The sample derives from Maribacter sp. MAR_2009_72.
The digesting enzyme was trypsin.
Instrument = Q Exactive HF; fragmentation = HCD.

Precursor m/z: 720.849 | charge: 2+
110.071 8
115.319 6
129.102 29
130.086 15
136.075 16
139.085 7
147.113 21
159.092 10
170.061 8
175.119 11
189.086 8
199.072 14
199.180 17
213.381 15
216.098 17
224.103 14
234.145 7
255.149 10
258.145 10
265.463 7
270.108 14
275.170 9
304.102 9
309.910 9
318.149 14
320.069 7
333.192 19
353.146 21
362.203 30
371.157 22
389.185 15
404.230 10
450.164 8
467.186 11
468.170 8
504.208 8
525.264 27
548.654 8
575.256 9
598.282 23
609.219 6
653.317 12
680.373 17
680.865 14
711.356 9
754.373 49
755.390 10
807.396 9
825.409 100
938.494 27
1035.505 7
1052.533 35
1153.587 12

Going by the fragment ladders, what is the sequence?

The precursor at m/z 720.849, charge 2+, has a neutral mass of 1439.683 Da.

In the y series, reading runs from the C-terminus and begins at water plus a proton (19.018):
y1 147.113: +128.095 = K
y2 275.170: +128.057 = Q
y3 362.203: +87.033 = S
y4 525.264: +163.061 = Y
y5 653.317: +128.053 = Q
y6 754.373: +101.056 = T
y7 825.409: +71.036 = A
y8 938.494: +113.085 = L/I
y9 1052.533: +114.039 = N
y10 1153.587: +101.054 = T
Going from the last y ion to the whole peptide (MH+): 287.10 = a gap (residues unknown)

These steps get as far as [287.10 Da]TNLATQYSQK, leaving the gaps open. Each L may be isoleucine.

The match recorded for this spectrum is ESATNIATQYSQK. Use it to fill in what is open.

ESA accounts for the 287.10 gap (calc. 287.112).
The whole peptide comes to 1439.689 Da, against 1439.683 measured.

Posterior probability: 0.99
Ion assignments: 147.113: y1; 275.170: y2; 362.203: y3; 525.264: y4; 653.317: y5; 754.373: y6; 825.409: y7; 938.494: y8; 1052.533: y9; 1153.587: y10; 129.102: y1-H2O; 130.086: y1-NH3; 258.145: y2-NH3; 807.396: y7-H2O; 1035.505: y9-NH3; 199.072: b2-H2O; 270.108: b3-H2O; 371.157: b4-H2O; 598.282: b6-H2O; 189.086: a2; 216.098: internal TN; 136.075: immonium Y